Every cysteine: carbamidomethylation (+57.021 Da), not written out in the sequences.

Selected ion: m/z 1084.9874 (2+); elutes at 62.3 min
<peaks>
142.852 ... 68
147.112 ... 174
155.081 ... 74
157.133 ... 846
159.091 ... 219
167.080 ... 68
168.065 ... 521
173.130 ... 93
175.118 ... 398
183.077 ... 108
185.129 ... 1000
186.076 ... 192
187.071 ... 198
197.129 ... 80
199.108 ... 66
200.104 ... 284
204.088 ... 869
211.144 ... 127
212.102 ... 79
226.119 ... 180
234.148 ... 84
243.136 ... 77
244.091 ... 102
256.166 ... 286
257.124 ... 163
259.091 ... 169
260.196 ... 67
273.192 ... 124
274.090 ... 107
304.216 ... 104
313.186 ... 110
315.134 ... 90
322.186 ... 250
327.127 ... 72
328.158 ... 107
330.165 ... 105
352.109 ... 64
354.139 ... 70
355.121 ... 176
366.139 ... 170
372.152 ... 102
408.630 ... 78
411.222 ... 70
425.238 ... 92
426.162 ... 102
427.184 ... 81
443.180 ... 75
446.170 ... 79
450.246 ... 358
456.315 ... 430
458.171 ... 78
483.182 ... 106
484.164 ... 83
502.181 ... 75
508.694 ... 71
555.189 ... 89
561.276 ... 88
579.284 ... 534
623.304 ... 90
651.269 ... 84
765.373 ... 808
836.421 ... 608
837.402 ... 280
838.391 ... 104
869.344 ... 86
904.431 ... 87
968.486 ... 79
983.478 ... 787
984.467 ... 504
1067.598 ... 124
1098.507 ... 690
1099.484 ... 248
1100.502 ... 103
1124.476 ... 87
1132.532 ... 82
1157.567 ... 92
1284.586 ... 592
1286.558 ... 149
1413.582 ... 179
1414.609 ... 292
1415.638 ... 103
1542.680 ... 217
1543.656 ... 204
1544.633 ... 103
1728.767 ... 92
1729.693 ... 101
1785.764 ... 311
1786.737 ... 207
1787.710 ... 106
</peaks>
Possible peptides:
- AIAQGGEEEWDFAWEQFR | firm
Precursor error: +0.1 ppm; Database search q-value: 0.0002; Protein's organism: Homo sapiens; Measured neutral mass: 2167.960 Da; Termini: one end was not made by the enzyme
Fragment ions:
| m/z | ion |
|---|---|
| 157.133 | a2 |
| 159.091 | immonium W |
| 175.118 | y1 |
| 185.129 | b2 |
| 187.071 | internal GE |
| 200.104 | internal AQ |
| 256.166 | b3 |
| 257.124 | internal AQG |
| 259.091 | internal EE |
| 313.186 | internal IAQ |
| 322.186 | y2 |
| 372.152 | internal QGGE |
| 450.246 | y3 |
| 561.276 | y4-H2O |
| 579.284 | y4 |
| 765.373 | y5 |
| 836.421 | y6 |
| 983.478 | y7 |
| 1098.507 | y8 |
| 1284.586 | y9 |
| 1542.680 | y11 |
| 1785.764 | y14 |

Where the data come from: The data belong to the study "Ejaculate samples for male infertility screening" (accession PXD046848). Source species: Homo sapiens. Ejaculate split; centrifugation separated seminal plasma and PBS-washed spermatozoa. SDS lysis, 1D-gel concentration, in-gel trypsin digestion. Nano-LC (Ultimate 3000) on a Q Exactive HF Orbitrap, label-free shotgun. Enzyme: trypsin. Mass spectrometer used: Q Exactive HF.